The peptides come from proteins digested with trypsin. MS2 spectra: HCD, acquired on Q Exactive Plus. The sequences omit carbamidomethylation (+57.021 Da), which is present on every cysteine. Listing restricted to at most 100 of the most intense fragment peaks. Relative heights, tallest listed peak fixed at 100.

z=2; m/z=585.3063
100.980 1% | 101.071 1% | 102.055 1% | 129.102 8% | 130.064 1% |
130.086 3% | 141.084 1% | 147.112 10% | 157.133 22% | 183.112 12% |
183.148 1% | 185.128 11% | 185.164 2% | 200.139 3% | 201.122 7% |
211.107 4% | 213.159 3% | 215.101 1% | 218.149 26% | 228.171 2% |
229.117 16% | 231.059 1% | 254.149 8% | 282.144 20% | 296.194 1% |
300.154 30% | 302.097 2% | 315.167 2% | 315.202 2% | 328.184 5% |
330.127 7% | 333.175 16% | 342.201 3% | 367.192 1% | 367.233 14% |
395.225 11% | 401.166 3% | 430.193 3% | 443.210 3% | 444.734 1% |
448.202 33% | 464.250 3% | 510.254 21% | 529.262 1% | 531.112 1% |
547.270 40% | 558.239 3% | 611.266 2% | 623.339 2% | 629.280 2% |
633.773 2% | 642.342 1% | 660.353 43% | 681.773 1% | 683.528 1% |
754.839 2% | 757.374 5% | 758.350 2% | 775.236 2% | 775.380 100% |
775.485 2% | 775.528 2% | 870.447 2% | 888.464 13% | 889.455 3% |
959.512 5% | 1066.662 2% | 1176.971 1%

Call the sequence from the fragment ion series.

The 2+ precursor ion, m/z 585.3063, has neutral mass 1168.598 Da.

We read the y series from the C-terminus, starting from water plus a proton (19.018):
y1 147.112: +128.094 = K
y2 218.149: +71.037 = A
y3 333.175: +115.026 = D
y4 448.202: +115.027 = D
y5 547.270: +99.068 = V
y6 660.353: +113.083 = L/I
y7 775.380: +115.027 = D
y8 888.464: +113.084 = L/I
End of the y ladder to MH+: 281.14 = residues not identified by this step

b ladder from the N-terminus, baseline proton = 1.007:
b(n) 211.107: +210.100 = residues not identified by this step
b(n) 282.144: +71.037 = A
b(n) 395.225: +113.081 = L/I
b(n) 510.254: +115.029 = D
b(n) 623.339: +113.085 = L/I

Combined: (210.100 Da)ALDLVDDAK. These steps give only the mass of each gap. Read L as L or I.

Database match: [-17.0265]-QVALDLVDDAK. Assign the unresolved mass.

210.100 = [-17.0265]-QV (calculated 210.100)
Peptide mass: 1168.598 Da (calculated).

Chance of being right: 99%
What each peak is: {"imm Q": 101.071, "y1-H2O": 129.102, "y1-NH3": 130.086, "y1": 147.112, "AL-CO internal": 157.133, "a2": 183.112, "AL internal": 185.128, "LV-CO internal": 185.164, "y2-H2O": 200.139, "y2-NH3": 201.122, "b2": 211.107, "LV internal": 213.159, "VD internal": 215.101, "y2": 218.149, "LD internal": 229.117, "DD internal": 231.059, "a3": 254.149, "b3": 282.144, "ALD internal": 300.154, "DDA internal": 302.097, "y3-H2O": 315.167, "DLV internal": 328.184, "VDD internal": 330.127, "y3": 333.175, "LDL internal": 342.201, "a4": 367.233, "b4": 395.225, "VDDA internal": 401.166, "y4-H2O": 430.193, "DLVD internal": 443.210, "y8²⁺": 444.734, "y4": 448.202, "b5": 510.254, "y5-H2O": 529.262, "y5": 547.270, "b6": 623.339, "y6-H2O": 642.342, "y6": 660.353, "y7-H2O": 757.374, "y7-NH3": 758.350, "y7": 775.380, "y8-H2O": 870.447, "y8": 888.464}